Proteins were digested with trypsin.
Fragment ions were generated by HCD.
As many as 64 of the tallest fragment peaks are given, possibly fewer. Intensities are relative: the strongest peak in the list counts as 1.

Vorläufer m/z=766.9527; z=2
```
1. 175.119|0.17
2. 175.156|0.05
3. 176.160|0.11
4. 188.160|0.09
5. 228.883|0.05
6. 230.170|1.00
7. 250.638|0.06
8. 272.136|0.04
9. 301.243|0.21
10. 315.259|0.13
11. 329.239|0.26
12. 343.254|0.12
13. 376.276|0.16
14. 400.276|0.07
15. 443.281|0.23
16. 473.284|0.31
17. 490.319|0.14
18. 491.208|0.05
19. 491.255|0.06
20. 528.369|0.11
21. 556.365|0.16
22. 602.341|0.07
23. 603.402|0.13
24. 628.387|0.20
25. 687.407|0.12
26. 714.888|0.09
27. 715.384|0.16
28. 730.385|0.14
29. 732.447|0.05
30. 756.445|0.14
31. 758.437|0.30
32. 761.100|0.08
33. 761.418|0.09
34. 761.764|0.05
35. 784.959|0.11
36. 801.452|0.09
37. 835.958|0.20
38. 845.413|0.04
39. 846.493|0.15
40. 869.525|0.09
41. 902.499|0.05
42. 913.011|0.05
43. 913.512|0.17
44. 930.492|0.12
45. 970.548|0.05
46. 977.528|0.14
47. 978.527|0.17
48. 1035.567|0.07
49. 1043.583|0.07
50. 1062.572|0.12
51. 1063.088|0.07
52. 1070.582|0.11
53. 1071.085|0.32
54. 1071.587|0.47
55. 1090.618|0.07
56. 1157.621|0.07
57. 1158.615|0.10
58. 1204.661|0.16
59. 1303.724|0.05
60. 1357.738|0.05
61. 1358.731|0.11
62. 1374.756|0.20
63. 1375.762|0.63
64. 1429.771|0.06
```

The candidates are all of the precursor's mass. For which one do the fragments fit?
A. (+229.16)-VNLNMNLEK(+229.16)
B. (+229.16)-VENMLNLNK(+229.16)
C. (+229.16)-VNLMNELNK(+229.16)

Answer C: (+229.16)-VNLMNELNK(+229.16).

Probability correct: 99%
Labelled peaks: 230.170 cleaved tag | 301.243 a1 | 329.239 b1 | 376.276 y1 | 443.281 b2 | 490.319 y2 | 528.369 a3 | 556.365 b3 | 603.402 y3 | 687.407 b4 | 732.447 y4 | 758.437 parent-17(2+) | 801.452 b5 | 846.493 y5 | 902.499 a6 | 930.492 b6 | 977.528 y6 | 1043.583 b7 | 1090.618 y7 | 1157.621 b8 | 1204.661 y8